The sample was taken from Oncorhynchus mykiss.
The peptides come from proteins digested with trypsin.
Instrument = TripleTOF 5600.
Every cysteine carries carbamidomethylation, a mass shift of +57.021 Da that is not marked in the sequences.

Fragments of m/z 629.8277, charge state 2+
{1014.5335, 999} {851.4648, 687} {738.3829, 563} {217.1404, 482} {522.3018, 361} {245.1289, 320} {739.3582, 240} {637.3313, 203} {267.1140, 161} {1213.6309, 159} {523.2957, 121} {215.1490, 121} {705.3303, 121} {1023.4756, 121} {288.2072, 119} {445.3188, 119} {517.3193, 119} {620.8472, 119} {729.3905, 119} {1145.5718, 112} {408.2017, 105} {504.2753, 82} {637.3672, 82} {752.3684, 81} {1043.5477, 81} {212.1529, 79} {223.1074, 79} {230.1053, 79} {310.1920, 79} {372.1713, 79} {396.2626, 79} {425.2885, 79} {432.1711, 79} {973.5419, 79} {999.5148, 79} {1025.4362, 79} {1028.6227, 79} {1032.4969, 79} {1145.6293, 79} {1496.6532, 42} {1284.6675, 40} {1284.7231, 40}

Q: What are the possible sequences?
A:
#1 IMYLTDAYLR | confident, 99%

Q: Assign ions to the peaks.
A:
a2 217.1404
b2 245.1289
y2 288.2072
b3 408.2017
y4 522.3018
y5 637.3313
y6 738.3829
y7 851.4648
y8 1014.5335
y9 1145.5718